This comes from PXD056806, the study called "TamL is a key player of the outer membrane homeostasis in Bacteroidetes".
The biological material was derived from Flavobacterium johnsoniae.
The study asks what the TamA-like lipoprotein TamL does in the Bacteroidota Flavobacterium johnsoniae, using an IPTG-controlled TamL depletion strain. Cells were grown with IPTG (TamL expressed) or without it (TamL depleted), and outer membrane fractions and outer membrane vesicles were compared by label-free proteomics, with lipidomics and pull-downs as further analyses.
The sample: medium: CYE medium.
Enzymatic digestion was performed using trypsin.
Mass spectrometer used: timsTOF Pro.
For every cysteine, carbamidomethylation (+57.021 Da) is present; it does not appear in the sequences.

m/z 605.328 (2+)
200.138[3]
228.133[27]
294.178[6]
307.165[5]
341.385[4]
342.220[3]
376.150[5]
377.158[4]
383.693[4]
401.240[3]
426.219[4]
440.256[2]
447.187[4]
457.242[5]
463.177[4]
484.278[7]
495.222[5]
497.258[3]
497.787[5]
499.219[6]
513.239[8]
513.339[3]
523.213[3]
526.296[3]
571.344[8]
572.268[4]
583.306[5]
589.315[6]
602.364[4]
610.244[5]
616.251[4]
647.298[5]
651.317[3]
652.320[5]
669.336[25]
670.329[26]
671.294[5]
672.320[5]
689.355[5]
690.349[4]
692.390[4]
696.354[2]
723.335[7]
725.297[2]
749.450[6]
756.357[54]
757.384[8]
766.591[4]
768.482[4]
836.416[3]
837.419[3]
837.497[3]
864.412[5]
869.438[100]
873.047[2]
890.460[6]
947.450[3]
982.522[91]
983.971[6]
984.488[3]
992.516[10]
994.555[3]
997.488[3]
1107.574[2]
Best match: NIILSPDYFK (confident)
Mods: none | Formula: C58H88N12O16 | Explained intensity: 52% | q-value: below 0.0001 | Species: Flavobacterium johnsoniae | Measured neutral mass: 1208.641 Da
Peak assignments:
ion	m/z
y2	294.178
y3	457.242
y4	572.268
y6	756.357
y7	869.438
y8	982.522
b2	228.133
y5-H2O	651.317
y7-H2O++	426.219
a2	200.138
internal PDY	376.150